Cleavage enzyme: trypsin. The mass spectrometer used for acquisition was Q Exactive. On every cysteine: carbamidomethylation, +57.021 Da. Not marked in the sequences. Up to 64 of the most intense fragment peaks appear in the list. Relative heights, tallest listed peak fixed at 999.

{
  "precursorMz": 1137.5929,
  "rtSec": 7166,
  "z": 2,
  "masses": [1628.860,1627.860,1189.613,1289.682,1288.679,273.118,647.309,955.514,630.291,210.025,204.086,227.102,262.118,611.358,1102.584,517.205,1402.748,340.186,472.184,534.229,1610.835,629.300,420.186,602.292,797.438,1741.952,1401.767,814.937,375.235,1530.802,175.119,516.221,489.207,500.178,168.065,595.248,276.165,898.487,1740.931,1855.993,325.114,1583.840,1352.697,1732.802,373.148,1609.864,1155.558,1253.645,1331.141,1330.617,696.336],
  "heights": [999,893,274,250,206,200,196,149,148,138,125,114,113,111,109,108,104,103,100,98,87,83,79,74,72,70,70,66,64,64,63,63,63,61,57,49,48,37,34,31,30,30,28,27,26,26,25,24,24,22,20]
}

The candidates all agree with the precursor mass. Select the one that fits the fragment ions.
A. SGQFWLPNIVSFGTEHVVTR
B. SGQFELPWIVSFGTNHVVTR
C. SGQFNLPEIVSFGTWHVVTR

Choice C, SGQFNLPEIVSFGTWHVVTR.

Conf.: 99%
Ion assignments: y1 at 175.119, internal PE at 227.102, internal FN at 262.118, b3 at 273.118, y2 at 276.165, internal LPE at 340.186, y3 at 375.235, b4 at 420.186, b5-18 at 516.221, b5-17 at 517.205, b5 at 534.229, y5 at 611.358, b6-18 at 629.300, b6-17 at 630.291, b6 at 647.309, y6 at 797.438, y7 at 898.487, y8 at 955.514, y9 at 1102.584, b11-17 at 1155.558, y10 at 1189.613, y11 at 1288.679, y11 isotope at 1289.682, y12 at 1401.767, y13 at 1530.802, y14-18 at 1609.864, y14-17 at 1610.835, y14 at 1627.860, y14 isotope at 1628.860, y15 at 1740.931